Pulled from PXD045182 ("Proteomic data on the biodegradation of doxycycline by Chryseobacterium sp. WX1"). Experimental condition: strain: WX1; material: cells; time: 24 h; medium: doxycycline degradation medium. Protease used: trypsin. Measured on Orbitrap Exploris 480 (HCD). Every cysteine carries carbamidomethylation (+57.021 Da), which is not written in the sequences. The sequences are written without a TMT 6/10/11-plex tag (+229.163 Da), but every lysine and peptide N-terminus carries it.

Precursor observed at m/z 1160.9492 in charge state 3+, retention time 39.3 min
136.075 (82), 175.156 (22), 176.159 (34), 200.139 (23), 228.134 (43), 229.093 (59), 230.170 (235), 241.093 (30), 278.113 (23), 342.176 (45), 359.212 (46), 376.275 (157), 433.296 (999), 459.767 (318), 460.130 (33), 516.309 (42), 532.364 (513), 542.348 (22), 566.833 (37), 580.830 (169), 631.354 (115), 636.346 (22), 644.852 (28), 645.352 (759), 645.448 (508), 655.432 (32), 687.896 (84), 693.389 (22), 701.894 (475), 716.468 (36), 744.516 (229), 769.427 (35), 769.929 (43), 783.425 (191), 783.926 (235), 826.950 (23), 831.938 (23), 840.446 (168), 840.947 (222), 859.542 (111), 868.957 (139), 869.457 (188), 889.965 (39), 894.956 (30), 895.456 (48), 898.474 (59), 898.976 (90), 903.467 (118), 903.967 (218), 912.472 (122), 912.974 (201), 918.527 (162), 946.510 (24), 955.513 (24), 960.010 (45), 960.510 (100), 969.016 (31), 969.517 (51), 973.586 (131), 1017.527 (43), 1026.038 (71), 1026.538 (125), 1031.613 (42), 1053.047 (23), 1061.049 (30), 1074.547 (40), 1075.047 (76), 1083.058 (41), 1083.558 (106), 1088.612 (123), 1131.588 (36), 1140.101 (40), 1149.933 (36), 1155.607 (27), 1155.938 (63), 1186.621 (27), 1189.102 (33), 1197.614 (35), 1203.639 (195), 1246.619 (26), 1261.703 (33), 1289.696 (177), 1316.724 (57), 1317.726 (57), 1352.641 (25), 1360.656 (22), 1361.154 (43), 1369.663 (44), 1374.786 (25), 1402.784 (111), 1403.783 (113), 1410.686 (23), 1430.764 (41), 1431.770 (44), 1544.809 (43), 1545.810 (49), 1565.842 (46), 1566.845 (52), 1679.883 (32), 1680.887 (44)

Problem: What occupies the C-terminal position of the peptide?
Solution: That is lysine (K).

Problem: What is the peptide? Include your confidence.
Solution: EKSDLEEIYNGSLNNLDDNDVLVGK
Conf.: 99%

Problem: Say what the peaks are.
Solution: immonium Y (136.075) | internal LN-CO (200.139) | internal LN (228.134) | internal NN (229.093) | whole tag (230.170) | internal YN (278.113) | internal LNN (342.176) | b1 (359.212) | y1 (376.275) | y2 (433.296) | b4^2 (459.767) | internal DDND (460.130) | b5^2 (516.309) | y3 (532.364) | b6^2 (580.830) | b7-H2O^2 (636.346) | b7^2 (645.352) | y4 (645.448) | b8^2 (701.894) | b2 (716.468) | y5 (744.516) | b9^2 (783.425) | b9^2+i (783.926) | b10-NH3^2 (831.938) | b10^2 (840.446) | b10^2+i (840.947) | y6 (859.542) | b11^2 (868.957) | b11^2+i (869.457) | b12-H2O^2 (903.467) | b12-NH3^2 (903.967) | b12^2 (912.472) | b12^2+i (912.974) | b4 (918.527) | b13-H2O^2 (960.010) | b13-NH3^2 (960.510) | b13^2 (969.016) | b13^2+i (969.517) | y7 (973.586) | b14-NH3^2 (1017.527) | b14^2 (1026.038) | b14^2+i (1026.538) | b5 (1031.613) | b15-NH3^2 (1074.547) | b15-NH3^2+i (1075.047) | b15^2 (1083.058) | b15^2+i (1083.558) | y8 (1088.612) | y9-NH3 (1186.621) | y9 (1203.639) | a7 (1261.703) | b7 (1289.696) | y10 (1316.724) | y10+i (1317.726) | b20-NH3^2 (1360.656) | b20-NH3^2+i (1361.154) | a8 (1374.786) | b8 (1402.784) | b8+i (1403.783) | y11 (1430.764) | y11+i (1431.770) | y12 (1544.809) | y12+i (1545.810) | b9 (1565.842) | b9+i (1566.845) | b10 (1679.883) | b10+i (1680.887)